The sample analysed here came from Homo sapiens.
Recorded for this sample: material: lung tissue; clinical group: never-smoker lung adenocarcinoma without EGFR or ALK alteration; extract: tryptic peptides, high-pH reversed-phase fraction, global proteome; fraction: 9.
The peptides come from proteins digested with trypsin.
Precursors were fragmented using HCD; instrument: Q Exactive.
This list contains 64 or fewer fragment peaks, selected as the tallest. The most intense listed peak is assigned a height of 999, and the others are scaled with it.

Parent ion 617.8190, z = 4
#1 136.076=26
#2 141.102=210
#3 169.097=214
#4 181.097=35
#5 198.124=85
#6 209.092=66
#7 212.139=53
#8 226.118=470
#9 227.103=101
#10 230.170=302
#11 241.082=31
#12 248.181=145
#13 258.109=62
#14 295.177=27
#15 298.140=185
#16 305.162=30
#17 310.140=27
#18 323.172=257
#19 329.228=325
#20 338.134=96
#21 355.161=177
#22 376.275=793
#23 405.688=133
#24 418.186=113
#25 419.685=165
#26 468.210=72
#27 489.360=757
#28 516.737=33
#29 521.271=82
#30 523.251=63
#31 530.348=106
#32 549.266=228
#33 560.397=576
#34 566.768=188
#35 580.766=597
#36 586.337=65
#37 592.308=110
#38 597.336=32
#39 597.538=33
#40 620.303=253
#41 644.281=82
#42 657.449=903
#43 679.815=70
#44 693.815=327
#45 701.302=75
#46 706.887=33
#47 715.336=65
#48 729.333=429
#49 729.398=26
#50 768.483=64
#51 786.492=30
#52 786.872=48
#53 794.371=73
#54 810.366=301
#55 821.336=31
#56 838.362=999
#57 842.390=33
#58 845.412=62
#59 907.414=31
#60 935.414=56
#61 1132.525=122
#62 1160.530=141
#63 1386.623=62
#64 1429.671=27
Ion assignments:
376.275 y1
489.360 y2
560.397 y3
657.449 y4
329.228 y4^2
786.492 y5
418.186 b3
644.281 b5
701.302 b6
838.362 b7
419.685 b7^2
935.414 b8
468.210 b8^2
516.737 b9^2
1160.530 b10
580.766 b10^2
1386.623 b12
693.815 b12^2
729.333 b13^2
768.483 y5-H2O
597.336 y9-H2O^2
821.336 b7-NH3
810.366 a7
907.414 a8
1132.525 a10
141.102 int. AP-CO
169.097 int. AP
198.124 int. PQ-CO
209.092 int. PE-H2O
226.118 int. PQ
227.103 int. PE
258.109 int. QE
298.140 int. PEA
323.172 int. PPQ
355.161 int. QPE
523.251 int. PQPEA
549.266 int. PPQPE
620.303 int. PPQPEA
230.170 whole tag
Peptide candidates:
- TC[Carbamidomethyl]RPEGHPPQPEAPQEPALK[TMT6plex]	99%
Modifications: carbamidomethylation on C2 and a TMT 6/10/11-plex tag on K20
Molecular formula: C104[13C]4H171N30[15N]O33S
Theoretical neutral mass: 2467.2481 Da
Backbone bonds with an ion: 14 of 19
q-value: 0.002
From protein: Fibulin-2 (FBLN2, P98095)
Location: 643-662